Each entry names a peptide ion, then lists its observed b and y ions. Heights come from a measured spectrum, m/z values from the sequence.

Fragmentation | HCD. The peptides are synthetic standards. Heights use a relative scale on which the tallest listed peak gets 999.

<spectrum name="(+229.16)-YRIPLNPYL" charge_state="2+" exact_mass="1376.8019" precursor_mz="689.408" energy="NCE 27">
<mz>295.165 392.218 436.781 493.295 493.803 506.261 542.329 549.335 623.861 662.419 716.398 829.482 872.556 985.583 986.598</mz>
<intensity>50 450 30 10 380 60 410 40 999 80 80 20 60 40 360</intensity>
<ion>"y2" "y3" "b5²⁺" "y8²⁺" "b6²⁺" "y4" "b7²⁺" "b2" "b8²⁺" "b3" "y6" "y7" "b5" "y8" "b6"</ion>
</spectrum>

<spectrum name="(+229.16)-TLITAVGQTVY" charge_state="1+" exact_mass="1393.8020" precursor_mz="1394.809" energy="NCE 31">
<mz>331.218 444.302 557.386 658.434 729.471 828.539 885.561 1013.619 1114.667 1213.735</mz>
<intensity>130 380 539 599 999 809 310 360 270 100</intensity>
<ion>"b1" "b2" "b3" "b4" "b5" "b6" "b7" "b8" "b9" "b10"</ion>
</spectrum>

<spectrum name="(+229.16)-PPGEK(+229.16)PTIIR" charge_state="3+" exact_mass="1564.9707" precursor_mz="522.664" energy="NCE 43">
<mz>175.119 288.203 300.197 327.223 401.287 478.826 481.297 484.302 502.335 532.829 543.348 571.858 583.353 599.388 610.340 620.385 956.645 1142.709 1239.762</mz>
<intensity>999 110 20 60 60 40 110 360 30 30 30 30 180 240 180 90 60 50 300</intensity>
<ion>"y1" "y2" "y5²⁺" "b1" "y3" "y6²⁺" "b3" "b5²⁺" "y4" "b6²⁺" "y7²⁺" "y8²⁺" "b7²⁺" "y5" "b4" "y9²⁺" "y6" "y8" "y9"</ion>
</spectrum>

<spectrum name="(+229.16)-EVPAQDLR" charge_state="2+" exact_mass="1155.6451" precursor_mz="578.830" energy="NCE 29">
<mz>175.119 288.203 359.213 458.281 626.371 699.378 754.430 798.447 869.457 982.541</mz>
<intensity>60 999 80 200 30 100 40 50 799 40</intensity>
<ion>"y1" "y2" "b1" "b2" "b4" "y6" "b5" "y7" "b6" "b7"</ion>
</spectrum>

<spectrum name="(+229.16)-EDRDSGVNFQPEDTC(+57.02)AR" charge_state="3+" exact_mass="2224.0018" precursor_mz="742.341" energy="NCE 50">
<mz>175.119 246.156 315.674 359.213 373.188 406.187 416.704 445.214 474.240 494.749 507.234 551.770 622.261 625.304 630.341 689.333 745.368 751.304 798.341 802.381 832.400 848.357 889.421 976.415 988.490 1102.533 1123.484 1249.601</mz>
<intensity>999 240 100 270 280 150 80 240 609 140 989 480 230 60 80 40 90 180 30 50 60 390 140 20 50 160 20 20</intensity>
<ion>"y1" "y2" "b3²⁺" "b1" "b4²⁺" "y3" "b5²⁺" "b6²⁺" "b2" "b7²⁺" "y4" "b8²⁺" "y5" "b9²⁺" "b3" "b10²⁺" "b4" "y6" "y14²⁺" "b12²⁺" "b5" "y7" "b6" "y8" "b7" "b8" "y9" "b9"</ion>
</spectrum>

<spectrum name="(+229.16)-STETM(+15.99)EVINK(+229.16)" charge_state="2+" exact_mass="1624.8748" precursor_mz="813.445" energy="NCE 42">
<mz>317.202 376.276 418.250 490.319 547.292 603.403 648.340 702.471 795.376 831.514 924.418</mz>
<intensity>830 929 703 971 999 676 661 338 42 169 127</intensity>
<ion>"b1" "y1" "b2" "y2" "b3" "y3" "b4" "y4" "b5" "y5" "b6"</ion>
</spectrum>

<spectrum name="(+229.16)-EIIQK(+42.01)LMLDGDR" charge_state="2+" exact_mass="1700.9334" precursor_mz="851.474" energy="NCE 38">
<mz>175.119 290.146 347.167 359.213 462.194 472.297 575.278 585.381 706.319 713.440 819.403 883.545 989.508 996.629 1117.567 1127.670 1230.651 1343.735 1355.781</mz>
<intensity>539 20 999 539 60 330 40 190 40 150 40 140 30 70 30 20 50 20 10</intensity>
<ion>"y1" "y2" "y3" "b1" "y4" "b2" "y5" "b3" "y6" "b4" "y7" "b5" "y8" "b6" "y9" "b7" "y10" "y11" "b9"</ion>
</spectrum>

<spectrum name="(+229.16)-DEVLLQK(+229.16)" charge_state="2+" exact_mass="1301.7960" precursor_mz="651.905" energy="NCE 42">
<mz>345.197 376.276 474.240 504.334 573.308 617.418 686.392 730.502 799.476 829.571 927.535 958.613</mz>
<intensity>500 440 999 450 779 330 749 250 300 80 90 60</intensity>
<ion>"b1" "y1" "b2" "y2" "b3" "y3" "b4" "y4" "b5" "y5" "b6" "y6"</ion>
</spectrum>

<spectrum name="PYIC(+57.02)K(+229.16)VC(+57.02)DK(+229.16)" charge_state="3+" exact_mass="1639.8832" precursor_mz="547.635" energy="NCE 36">
<mz>261.123 374.207 376.276 446.252 491.303 495.786 554.333 634.349 651.333 690.891 750.402 772.422</mz>
<intensity>669 90 929 160 290 40 310 999 529 939 290 559</intensity>
<ion>"b2" "b3" "y1" "b5²⁺" "y2" "b6²⁺" "y5²⁺" "y6²⁺" "y3" "y7²⁺" "y4" "y8²⁺"</ion>
</spectrum>

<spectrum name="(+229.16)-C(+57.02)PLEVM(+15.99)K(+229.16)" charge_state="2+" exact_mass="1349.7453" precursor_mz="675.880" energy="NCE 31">
<mz>376.276 390.201 481.283 487.254 523.311 600.338 622.380 729.380 751.422 828.449 961.559 975.484</mz>
<intensity>120 999 130 20 70 90 120 270 30 140 609 30</intensity>
<ion>"y1" "b1" "y6²⁺" "b2" "y2" "b3" "y3" "b4" "y4" "b5" "y6" "b6"</ion>
</spectrum>